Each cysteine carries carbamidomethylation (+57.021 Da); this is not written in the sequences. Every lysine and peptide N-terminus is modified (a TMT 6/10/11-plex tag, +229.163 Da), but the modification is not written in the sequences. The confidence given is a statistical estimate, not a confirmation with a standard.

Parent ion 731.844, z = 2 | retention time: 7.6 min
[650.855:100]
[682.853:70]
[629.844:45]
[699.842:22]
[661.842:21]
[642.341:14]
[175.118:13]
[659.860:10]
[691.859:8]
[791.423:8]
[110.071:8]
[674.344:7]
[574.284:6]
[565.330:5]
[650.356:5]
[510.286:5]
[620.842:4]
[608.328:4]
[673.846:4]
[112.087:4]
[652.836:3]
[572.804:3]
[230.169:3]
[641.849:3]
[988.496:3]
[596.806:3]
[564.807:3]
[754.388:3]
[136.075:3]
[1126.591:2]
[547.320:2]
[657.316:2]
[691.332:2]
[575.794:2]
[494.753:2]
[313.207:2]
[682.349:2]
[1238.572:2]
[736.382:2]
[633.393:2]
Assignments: y1 +R at 175.118, y4 +PHR at 565.330, y6 +PE at 791.423, y2-H2O at 313.207, y4-H2O at 547.320, y8-H3PO4 at 988.496, y8-H3PO4 2+ at 494.753, b3-H3PO4 at 574.284, p-H3PO4 2+ at 682.853, p-CH4SO 2+ at 699.842, imm. H at 110.071, imm. R-NH3 at 112.087, intact tag at 230.169
Likeliest peptide: M[Oxidation]QS[Phospho]PEPHRR - very high
Mods: oxidation on M1 and phosphorylation on S3
Share of listed intensity explained: 36%
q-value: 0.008
Taxon: Danio rerio
Order not fixed by the main ion series: M1-S3, P4-E5, P6-R8

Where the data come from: Biological source: Danio rerio. Conditions of this sample: material: liver; extract: IMAC phosphopeptide enrichment; tmt mix: wild type and elovl6 knockout livers. Proteins were proteolysed with trypsin. Setup: Q Exactive Plus, HCD.